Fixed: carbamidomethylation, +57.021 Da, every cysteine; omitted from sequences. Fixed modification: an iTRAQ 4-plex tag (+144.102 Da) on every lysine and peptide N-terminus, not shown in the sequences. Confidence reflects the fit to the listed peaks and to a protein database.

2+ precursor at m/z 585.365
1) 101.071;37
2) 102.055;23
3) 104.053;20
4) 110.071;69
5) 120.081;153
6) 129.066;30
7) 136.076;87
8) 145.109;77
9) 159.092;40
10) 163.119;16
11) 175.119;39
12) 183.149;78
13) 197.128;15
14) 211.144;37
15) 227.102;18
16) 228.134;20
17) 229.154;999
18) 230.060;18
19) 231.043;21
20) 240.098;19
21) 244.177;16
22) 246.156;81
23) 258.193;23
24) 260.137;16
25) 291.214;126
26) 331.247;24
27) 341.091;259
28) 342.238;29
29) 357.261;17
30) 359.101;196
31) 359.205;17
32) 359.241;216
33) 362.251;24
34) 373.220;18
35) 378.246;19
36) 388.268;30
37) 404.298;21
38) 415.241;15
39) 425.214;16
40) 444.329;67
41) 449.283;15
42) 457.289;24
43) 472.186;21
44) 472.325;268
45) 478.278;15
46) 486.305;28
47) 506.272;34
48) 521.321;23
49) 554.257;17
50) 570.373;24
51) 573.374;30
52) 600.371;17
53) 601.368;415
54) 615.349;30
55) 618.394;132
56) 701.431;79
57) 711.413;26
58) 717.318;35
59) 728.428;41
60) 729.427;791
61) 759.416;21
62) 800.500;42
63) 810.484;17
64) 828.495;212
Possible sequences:
1) TILEQVLPI (99%)
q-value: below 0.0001; Organism: Mus musculus; Precursor neutral mass: 1168.715 Da
Fragment assignments: y2 (229.154), b5 (729.427), b4 (601.368), b3 (472.325), b2 (359.241), b6 (828.495), b1 (246.156), a5 (701.431), tag ion (145.109), a3 (444.329), a6 (800.500), y2-H2O (211.144), immonium Q (101.071), a4 (573.374), y3 (342.238), b5-H2O (711.413), a2 (331.247), immonium E (102.055), internal QV (228.134), b6-H2O (810.484)

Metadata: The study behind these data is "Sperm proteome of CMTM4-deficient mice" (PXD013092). The sample derives from Mus musculus. Sample conditions: material: sperm; itraq mix: Cmtm4 knockout and wild type. Enzyme: trypsin. The peptides were measured on Q Exactive.